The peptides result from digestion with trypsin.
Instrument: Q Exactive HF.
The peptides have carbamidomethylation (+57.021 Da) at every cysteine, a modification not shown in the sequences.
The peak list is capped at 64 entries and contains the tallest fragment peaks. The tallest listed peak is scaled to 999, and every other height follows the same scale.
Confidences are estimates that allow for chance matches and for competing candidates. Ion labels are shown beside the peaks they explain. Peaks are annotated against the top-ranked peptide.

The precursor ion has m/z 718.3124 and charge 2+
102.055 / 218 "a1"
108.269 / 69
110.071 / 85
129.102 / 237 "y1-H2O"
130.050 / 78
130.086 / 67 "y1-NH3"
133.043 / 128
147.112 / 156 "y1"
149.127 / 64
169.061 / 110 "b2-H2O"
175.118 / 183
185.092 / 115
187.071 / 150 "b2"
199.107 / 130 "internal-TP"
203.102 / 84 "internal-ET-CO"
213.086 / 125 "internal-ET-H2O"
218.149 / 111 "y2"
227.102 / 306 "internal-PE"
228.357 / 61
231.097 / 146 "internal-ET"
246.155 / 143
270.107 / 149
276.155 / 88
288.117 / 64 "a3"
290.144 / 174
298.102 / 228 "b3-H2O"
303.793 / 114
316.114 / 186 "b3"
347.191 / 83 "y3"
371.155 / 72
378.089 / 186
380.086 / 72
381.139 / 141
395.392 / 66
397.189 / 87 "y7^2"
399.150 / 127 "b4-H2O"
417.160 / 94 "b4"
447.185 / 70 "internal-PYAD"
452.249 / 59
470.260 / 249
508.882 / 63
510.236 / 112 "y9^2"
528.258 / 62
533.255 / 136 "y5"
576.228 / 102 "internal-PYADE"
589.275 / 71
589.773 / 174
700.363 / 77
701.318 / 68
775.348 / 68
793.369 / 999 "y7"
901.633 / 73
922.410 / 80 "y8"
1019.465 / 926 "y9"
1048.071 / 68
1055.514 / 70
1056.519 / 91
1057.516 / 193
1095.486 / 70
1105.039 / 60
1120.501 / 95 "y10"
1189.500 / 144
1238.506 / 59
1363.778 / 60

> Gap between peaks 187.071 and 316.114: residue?
Spacing 129.043 -> glutamate (E), residue mass 129.043.

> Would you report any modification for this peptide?
The answer is no.

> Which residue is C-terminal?
That is lysine (K).

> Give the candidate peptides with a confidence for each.
EGETPEPYADEAK
Conf.: very high, 99%
Alternatives: nothing close

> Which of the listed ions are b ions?
b2, b3 and b4.

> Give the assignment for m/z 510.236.
m/z 510.236 = y9^2; the last 9 residues (PEPYADEAK), charge 2+.

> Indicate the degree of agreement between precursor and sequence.
The m/z should be 718.3148 in theory, so the error is -3.4 ppm.